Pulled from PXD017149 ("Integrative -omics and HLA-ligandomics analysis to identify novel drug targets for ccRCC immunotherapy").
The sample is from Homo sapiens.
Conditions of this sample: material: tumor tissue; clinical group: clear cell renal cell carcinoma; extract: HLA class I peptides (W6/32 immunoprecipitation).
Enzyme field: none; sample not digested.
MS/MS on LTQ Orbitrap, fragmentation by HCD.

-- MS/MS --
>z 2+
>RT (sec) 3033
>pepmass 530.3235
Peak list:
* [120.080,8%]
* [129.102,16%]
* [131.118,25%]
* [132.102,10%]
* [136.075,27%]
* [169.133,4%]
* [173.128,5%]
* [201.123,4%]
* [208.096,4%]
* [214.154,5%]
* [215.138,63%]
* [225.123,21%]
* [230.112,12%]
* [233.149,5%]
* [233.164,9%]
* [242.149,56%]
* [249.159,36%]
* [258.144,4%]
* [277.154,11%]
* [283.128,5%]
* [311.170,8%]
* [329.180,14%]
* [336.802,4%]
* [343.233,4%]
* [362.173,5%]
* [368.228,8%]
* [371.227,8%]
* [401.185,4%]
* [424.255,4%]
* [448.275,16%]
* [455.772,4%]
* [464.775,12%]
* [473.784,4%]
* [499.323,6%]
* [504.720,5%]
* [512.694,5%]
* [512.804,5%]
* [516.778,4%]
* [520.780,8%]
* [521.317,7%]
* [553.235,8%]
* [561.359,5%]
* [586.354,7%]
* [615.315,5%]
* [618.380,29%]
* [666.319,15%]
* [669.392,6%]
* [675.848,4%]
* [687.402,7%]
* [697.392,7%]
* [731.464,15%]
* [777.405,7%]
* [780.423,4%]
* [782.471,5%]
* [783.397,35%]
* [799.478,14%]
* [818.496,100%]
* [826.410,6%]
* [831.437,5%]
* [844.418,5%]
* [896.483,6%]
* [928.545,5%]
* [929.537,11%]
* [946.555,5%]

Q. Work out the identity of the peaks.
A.
* 818.496 = y8
* 215.138 = y2-H2O
* 242.149 = b2
* 618.380 = y6
* 225.123 = b2-NH3
* 448.275 = y4
* 731.464 = y7
* 329.180 = b3
* 464.775 = b9++
* 132.102 = y1
* 371.227 = int(SLGL)
* 311.170 = b3-H2O
* 521.317 = prec-H2O++
* 233.149 = y2
* 928.545 = b9
* 173.128 = int(SL-CO)
* 561.359 = y5
* 946.555 = y9
* 214.154 = a2
* 258.144 = int(SLG)
* 424.255 = b4-H2O
* 473.784 = y9++
* 201.123 = int(SL)
* 455.772 = b9-H2O++

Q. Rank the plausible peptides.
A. LQSLGLKSTL (prob. 0.99)

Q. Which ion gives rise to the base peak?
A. The ion y8 gives the peak at m/z 818.496; it corresponds to the last 8 residues (SLGLKSTL), charge 1+.

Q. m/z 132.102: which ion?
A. The peak at m/z 132.102 belongs to y1, i.e. the last residue (L), charge 1+.

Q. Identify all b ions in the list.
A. b2, b3 and b9.

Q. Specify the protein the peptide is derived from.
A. Major vault protein (MVP, Q14764), residues 822 to 831.